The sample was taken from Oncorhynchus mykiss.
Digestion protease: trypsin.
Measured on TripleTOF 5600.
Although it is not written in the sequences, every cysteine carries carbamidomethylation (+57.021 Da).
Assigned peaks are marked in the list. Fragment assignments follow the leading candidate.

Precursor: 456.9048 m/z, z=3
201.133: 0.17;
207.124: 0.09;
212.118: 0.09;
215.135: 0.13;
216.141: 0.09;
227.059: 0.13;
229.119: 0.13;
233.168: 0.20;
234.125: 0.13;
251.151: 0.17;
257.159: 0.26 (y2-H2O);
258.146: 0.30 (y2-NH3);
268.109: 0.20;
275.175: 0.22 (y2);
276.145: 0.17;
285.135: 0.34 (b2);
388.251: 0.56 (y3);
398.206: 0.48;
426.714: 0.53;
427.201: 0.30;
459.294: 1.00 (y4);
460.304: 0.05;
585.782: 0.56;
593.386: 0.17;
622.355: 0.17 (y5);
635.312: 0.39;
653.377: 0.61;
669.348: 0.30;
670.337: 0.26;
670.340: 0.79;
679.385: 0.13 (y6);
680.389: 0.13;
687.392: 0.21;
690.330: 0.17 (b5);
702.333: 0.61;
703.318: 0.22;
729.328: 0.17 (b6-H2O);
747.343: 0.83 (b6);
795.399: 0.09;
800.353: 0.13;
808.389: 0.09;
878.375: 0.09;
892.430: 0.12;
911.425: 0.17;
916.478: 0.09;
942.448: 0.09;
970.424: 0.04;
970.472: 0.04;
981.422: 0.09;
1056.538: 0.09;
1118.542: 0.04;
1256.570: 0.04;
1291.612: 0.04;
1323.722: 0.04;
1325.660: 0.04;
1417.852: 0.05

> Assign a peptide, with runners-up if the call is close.
FHLYEGYAIQK
Estimated confidence: 99%